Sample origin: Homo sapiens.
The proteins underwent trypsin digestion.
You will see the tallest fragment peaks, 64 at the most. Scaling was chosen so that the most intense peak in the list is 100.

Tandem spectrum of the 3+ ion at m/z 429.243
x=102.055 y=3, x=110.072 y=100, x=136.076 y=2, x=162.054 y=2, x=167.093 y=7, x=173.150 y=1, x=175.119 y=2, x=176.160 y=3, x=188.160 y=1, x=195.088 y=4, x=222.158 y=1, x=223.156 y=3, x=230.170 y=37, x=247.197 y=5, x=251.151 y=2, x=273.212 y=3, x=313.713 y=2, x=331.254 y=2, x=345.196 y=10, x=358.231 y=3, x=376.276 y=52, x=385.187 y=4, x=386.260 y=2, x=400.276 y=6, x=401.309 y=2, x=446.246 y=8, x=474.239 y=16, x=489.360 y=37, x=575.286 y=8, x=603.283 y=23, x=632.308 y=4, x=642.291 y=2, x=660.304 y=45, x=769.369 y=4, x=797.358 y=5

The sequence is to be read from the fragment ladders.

Precursor at m/z 429.243 and 3+, hence neutral mass 1284.707 Da.

b series, N-terminal end first, starting from the mass of a proton (1.007):
b1 345.196: +344.189 = D with the terminal +229.16
b2 474.239: +129.043 = E
b3 603.283: +129.044 = E
b4 660.304: +57.021 = G
b5 797.358: +137.054 = H
Gap between the last b ion and the whole peptide (MH+, less water): 470.35 = a gap that fits K(+229.16) + L/I (order open)

That gives (+229.16)-DEEGH[470.35]; these steps do not settle the rest.

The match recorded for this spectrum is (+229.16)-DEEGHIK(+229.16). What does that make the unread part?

IK(+229.16) accounts for the 470.35 gap (calc. 470.342).
Its calculated mass is 1284.708 Da, and the precursor gives 1284.707.

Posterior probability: 99%
Ion assignments:
376.276  y1
489.360  y2
313.713  y3^2+
345.196  b1
474.239  b2
603.283  b3
660.304  b4
797.358  b5
642.291  b4-H2O
446.246  a2
575.286  a3
632.308  a4
769.369  a5
167.093  int. GH-CO
195.088  int. GH
223.156  int. HI-CO
251.151  int. HI
102.055  immonium E
110.072  immonium H
230.170  intact tag